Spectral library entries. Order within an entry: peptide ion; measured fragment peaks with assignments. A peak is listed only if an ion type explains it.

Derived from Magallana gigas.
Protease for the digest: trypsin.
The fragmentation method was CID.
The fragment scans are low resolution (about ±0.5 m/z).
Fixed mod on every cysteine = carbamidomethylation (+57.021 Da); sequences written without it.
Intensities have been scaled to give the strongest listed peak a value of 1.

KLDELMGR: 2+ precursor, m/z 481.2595
242.23 : 0.037 <b2> | 339.36 : 0.034 <b3-H2O> | 357.29 : 0.069 <b3> | 363.30 : 0.055 <y3> | 468.29 : 0.072 <b4-H2O> | 469.27 : 0.145 <b4-NH3> | 470.25 : 0.037 <b4-NH3 iso1> | 472.62 : 1.000 <prec-H2O++> | 599.47 : 0.050 <b5> | 605.38 : 0.228 <y5> |
606.41 : 0.102 <y5 iso1> | 720.36 : 0.506 <y6> | 721.35 : 0.177 <y6 iso1> | 833.44 : 0.417 <y7> | 834.43 : 0.159 <y7 iso1>
Posterior probability: 99%

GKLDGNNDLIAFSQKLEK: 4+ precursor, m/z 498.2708
186.15 : 0.023 <b2> | 407.88 : 0.225 <b8++> | 464.44 : 0.159 <b9++> | 475.98 : 0.561 <y8++> | 532.50 : 1.000 <y9++> | 589.06 : 0.435 <y10++> | 646.61 : 0.104 <y11++> | 703.58 : 0.037 <y12++> | 814.40 : 0.033 <b8> | 815.45 : 0.011 <b8 iso1>
Posterior probability: 99%

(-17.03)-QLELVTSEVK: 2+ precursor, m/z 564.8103
246.23 : 0.164 <y2> | 354.28 : 0.136 <b3> | 439.23 : 0.198 <a4> | 462.36 : 0.177 <y4> | 467.28 : 1.000 <b4> | 555.64 : 0.517 <prec-H2O++> | 662.37 : 0.427 <y6> | 667.26 : 0.179 <b6> | 982.48 : 0.223 <b9>
Posterior probability: 98%

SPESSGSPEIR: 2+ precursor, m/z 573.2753
185.11 : 0.068 <b2> | 288.28 : 0.101 <y2> | 296.21 : 0.037 <b3-H2O> | 314.26 : 0.097 <b3> | 383.19 : 0.053 <b4-H2O> | 401.25 : 0.058 <b4> | 470.24 : 0.100 <b5-H2O> | 488.23 : 0.059 <b5> | 514.33 : 0.281 <y4> | 545.40 : 0.046 <b6> |
564.04 : 1.000 <prec-H2O++> | 601.36 : 0.117 <y5> | 614.36 : 0.037 <b7-H2O> | 632.22 : 0.061 <b7> | 658.38 : 0.332 <y6> | 659.36 : 0.096 <y6 iso1> | 745.45 : 0.266 <y7> | 746.48 : 0.083 <y7 iso1> | 832.45 : 0.295 <y8> | 833.47 : 0.095 <y8 iso1> |
858.36 : 0.065 <b9> | 961.53 : 0.095 <y9> | 962.63 : 0.040 <y9 iso1>
Posterior probability: 99%

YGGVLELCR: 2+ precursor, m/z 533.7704
175.13 : 0.020 <y1> | 203.19 : 0.018 <b2-H2O> | 221.15 : 0.062 <b2> | 278.19 : 0.124 <b3> | 335.24 : 0.113 <y2> | 349.27 : 0.369 <a4> | 377.26 : 0.258 <b4> | 378.29 : 0.036 <b4 iso1> | 448.36 : 0.221 <y3> | 449.32 : 0.039 <y3 iso1> |
462.35 : 0.094 <a5> | 490.31 : 0.159 <b5> | 491.33 : 0.045 <b5 iso1> | 577.29 : 0.414 <y4> | 578.26 : 0.098 <y4 iso1> | 601.43 : 0.028 <b6-H2O> | 619.25 : 0.111 <b6> | 620.37 : 0.039 <b6 iso1> | 690.44 : 1.000 <y5> | 691.39 : 0.291 <y5 iso1> |
732.53 : 0.056 <b7> | 733.52 : 0.027 <b7 iso1> | 789.53 : 0.062 <y6> | 790.45 : 0.022 <y6 iso1> | 846.51 : 0.140 <y7> | 847.54 : 0.047 <y7 iso1> | 892.48 : 0.036 <b8> | 903.51 : 0.057 <y8> | 904.57 : 0.022 <y8 iso1>
Posterior probability: 99%

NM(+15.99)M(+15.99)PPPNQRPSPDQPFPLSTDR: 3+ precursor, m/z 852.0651
262.12 : 0.040 <b2> | 636.86 : 0.024 <y11++> | 688.44 : 0.026 <y6> | 716.33 : 0.196 <y19+++> | 747.98 : 0.106 <b13++> | 765.28 : 0.088 <y20+++> | 806.80 : 0.032 <y14++> | 814.11 : 0.083 <b7 or y21+++> | 871.00 : 0.027 <y15++> | 932.35 : 0.038 <y8> |
933.52 : 0.018 <y8 iso1> | 1025.27 : 0.158 <y18++> | 1060.48 : 0.061 <y9> | 1061.61 : 0.019 <y9 iso1> | 1073.74 : 1.000 <y19++> | 1147.25 : 0.190 <y20++> | 1190.65 : 0.020 <b21++>
Posterior probability: 99%